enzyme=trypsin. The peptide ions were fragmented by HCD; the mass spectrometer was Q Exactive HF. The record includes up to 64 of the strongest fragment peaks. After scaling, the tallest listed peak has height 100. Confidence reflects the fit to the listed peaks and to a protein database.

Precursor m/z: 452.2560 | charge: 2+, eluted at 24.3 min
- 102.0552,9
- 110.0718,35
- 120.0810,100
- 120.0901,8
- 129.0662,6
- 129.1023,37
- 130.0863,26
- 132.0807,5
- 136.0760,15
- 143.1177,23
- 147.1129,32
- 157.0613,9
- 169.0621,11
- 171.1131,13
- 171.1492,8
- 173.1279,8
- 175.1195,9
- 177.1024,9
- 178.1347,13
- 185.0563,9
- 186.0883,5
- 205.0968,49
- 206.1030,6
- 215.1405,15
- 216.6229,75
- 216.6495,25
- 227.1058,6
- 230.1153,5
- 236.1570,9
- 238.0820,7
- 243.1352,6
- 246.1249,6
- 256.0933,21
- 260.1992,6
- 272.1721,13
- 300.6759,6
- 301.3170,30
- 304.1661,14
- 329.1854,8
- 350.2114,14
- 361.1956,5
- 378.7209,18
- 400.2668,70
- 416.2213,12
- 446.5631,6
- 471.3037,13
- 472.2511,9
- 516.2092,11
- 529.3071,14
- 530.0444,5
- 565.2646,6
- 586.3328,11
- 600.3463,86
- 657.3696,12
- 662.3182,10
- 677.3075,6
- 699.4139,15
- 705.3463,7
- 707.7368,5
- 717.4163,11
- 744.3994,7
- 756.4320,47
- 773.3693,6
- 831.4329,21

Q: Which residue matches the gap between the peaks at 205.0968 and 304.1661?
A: The residue mass of valine (V) is 99.0684, which matches the gap of 99.0693.

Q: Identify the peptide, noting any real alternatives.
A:
  FGVAEPRK [almost certain, 99%]

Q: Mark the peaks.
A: 102.0552 Imm-E, 120.0810 Imm-F, 129.1023 y1-H2O, 130.0863 y1-NH3, 143.1177 int VA-CO, 147.1129 y1, 171.1131 int VA, 177.1024 a2, 205.0968 b2, 300.6759 y5^2, 304.1661 b3, 350.2114 y6^2, 378.7209 y7^2, 400.2668 y3, 529.3071 y4, 600.3463 y5, 699.4139 y6, 756.4320 y7